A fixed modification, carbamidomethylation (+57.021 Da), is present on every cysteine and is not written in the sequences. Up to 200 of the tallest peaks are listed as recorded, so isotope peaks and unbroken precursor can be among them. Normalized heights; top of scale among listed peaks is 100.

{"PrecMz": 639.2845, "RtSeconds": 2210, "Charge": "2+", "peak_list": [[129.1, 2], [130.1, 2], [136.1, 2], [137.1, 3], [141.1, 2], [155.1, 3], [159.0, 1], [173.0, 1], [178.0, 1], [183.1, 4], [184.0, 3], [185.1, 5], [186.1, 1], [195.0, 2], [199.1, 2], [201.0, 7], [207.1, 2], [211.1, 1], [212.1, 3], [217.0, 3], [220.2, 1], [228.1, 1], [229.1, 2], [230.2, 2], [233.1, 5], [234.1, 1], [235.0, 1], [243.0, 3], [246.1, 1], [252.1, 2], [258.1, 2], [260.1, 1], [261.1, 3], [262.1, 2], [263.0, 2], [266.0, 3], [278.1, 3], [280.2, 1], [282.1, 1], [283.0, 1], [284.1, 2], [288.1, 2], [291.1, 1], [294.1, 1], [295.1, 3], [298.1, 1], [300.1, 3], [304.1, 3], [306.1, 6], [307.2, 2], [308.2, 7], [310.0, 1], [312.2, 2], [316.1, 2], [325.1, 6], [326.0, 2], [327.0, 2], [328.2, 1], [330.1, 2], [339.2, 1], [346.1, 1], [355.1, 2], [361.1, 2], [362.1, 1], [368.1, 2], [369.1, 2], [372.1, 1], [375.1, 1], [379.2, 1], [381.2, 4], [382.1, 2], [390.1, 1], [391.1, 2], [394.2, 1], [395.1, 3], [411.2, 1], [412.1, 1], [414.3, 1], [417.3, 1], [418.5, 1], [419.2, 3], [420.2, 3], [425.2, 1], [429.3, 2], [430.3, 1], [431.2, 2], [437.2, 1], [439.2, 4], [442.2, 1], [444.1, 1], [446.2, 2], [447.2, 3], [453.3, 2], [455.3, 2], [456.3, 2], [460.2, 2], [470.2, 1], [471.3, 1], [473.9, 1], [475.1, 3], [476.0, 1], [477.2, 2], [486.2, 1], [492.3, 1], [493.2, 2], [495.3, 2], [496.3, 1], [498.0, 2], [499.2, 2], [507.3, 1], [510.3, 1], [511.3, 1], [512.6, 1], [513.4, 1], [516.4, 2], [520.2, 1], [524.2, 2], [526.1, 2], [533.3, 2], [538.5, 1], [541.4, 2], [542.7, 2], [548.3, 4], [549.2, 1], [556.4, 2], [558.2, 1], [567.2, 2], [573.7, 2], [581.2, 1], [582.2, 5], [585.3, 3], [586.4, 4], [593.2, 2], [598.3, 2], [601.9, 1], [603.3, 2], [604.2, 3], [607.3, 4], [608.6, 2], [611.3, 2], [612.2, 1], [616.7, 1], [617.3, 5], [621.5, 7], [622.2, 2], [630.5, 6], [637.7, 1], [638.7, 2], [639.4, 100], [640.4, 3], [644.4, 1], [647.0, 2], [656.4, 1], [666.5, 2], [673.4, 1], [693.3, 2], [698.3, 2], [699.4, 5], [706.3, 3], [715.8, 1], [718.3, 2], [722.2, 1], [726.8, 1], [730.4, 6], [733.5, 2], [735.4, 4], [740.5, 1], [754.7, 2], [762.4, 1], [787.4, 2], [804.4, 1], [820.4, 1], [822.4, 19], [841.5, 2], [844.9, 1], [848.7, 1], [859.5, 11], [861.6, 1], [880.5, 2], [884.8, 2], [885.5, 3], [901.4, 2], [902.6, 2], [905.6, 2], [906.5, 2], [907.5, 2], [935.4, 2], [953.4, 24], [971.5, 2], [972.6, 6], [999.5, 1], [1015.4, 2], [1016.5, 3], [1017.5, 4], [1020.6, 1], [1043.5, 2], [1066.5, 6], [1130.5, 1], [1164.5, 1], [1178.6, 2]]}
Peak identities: 185.1 y1 +R[Label:13C(6)15N(4)]; 300.1 y2 +D; 447.2 y3 +F; 607.3 y4 +C; 735.4 y5 +Q; 822.4 y6 +S; 953.4 y7 +M; 1066.5 y8 +I; 212.1 b2 +NP; 325.1 b3 +I; 456.3 b4 +M; 282.1 y2-H2O; 429.3 y3-H2O; 718.3 y5-NH3; 935.4 y7-H2O; 308.2 b3-NH3; 439.2 b4-NH3; 630.5 parent-H2O^2+
Call: NPIMSQCFDR[Label:13C(6)15N(4)]
ID confidence: secure
Competing matches: none
Modifications: a heavy SILAC label on R10
Formula: C46[13C]6H82N12[15N]4O17S2
Intensity explained: 18%
Cleavages seen: 8 of 9
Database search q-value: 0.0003
Protein: Unconventional myosin-Ic (MYO1C, O00159)
Species: Homo sapiens
Measured neutral mass: 1276.554 Da

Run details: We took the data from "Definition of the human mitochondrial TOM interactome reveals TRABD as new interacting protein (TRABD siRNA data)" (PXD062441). Sample: Homo sapiens. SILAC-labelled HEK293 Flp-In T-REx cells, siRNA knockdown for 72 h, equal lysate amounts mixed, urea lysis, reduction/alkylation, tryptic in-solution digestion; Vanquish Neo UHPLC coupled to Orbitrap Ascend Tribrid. Sample details: strain: HEK293 Flp-In T-REx; material: whole cell lysate; medium: SILAC DMEM high glucose with 10% dialyzed FBS; time: 72 h after siRNA transfection; silac mix: TRABD siRNA versus non-targeting siRNA. Proteins were digested with trypsin. Which instrument and fragmentation? Orbitrap Ascend and HCD. The fragment scans are low resolution (about ±0.5 m/z).